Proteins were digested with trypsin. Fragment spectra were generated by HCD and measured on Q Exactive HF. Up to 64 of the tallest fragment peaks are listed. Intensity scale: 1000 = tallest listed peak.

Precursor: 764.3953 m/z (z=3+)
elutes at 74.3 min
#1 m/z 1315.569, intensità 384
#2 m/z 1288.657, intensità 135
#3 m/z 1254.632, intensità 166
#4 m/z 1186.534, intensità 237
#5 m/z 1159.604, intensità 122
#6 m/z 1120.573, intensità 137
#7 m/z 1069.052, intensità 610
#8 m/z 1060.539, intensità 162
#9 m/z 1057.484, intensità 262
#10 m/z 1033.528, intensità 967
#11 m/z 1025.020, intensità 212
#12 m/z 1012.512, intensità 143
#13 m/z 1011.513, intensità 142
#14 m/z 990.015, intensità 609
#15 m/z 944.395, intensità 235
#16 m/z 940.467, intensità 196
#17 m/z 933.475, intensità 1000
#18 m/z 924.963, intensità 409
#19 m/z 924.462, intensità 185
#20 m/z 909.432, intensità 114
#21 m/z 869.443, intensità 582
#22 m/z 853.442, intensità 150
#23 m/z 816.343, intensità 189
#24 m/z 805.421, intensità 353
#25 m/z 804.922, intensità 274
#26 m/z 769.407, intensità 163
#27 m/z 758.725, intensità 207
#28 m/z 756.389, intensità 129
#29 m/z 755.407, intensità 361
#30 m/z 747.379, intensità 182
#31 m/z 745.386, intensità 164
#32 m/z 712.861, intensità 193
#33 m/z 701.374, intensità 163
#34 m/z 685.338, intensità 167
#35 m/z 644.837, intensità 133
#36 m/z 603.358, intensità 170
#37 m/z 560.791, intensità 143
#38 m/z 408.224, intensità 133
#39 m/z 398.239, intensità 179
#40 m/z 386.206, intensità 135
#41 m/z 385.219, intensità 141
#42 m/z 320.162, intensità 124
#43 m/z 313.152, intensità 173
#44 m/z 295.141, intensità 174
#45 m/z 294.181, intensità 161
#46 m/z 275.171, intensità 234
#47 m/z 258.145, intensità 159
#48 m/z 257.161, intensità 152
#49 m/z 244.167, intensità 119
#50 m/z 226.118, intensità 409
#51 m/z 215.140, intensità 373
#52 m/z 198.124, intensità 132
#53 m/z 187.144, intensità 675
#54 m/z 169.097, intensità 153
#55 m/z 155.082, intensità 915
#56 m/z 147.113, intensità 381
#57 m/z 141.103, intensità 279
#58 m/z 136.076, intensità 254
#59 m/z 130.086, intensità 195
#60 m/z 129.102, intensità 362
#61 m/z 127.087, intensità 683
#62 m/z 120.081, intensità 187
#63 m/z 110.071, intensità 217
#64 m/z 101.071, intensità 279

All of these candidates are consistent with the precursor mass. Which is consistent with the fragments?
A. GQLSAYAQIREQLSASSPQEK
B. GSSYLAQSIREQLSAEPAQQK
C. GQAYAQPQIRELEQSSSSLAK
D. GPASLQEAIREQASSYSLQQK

Select D (GPASLQEAIREQASSYSLQQK).

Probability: 99%
Matched peaks: 147.113: y1+ +K, 275.171: y2+ +Q, 853.442: y7+, 940.467: y8+ +S, 1011.513: y9+ +A, 712.861: y12++ +REQ, 769.407: y13++ +I, 804.922: y14++ +A, 869.443: y15++ +E, 933.475: y16++ +Q, 990.015: y17++ +L, 1033.528: y18++ +S, 1069.052: y19++ +A, 745.386: y20+++ +P, 155.082: b2+ +GP, 226.118: b3+ +A, 313.152: b4+ +S, 129.102: y1-H2O+, 130.086: y1-NH3+, 257.161: y2-H2O+, 258.145: y2-NH3+, 385.219: y3-H2O+, 386.206: y3-NH3+, 924.462: y16-H2O++, 924.963: y16-NH3++, 1025.020: y18-NH3++, 1060.539: y19-NH3++, 295.141: b4-H2O+, 408.224: b5-H2O+, 127.087: a2+, 198.124: a3+, 758.725: precursor-NH3+++, 141.103: PA-CO internal, 169.097: PA internal, 101.071: Imm-Q, 136.076: Imm-Y, 805.421: y14++ 13C, 1012.512: y9+ 13C
Apparently also in the isolation window: TLEELQDEYDFK, charge 2, m/z 765.36; its peaks: 215.140: b2+, 294.181: y2+, 816.343: y6+, 944.395: y7+, 1057.484: y8+, 1186.534: y9+, 1315.569: y10+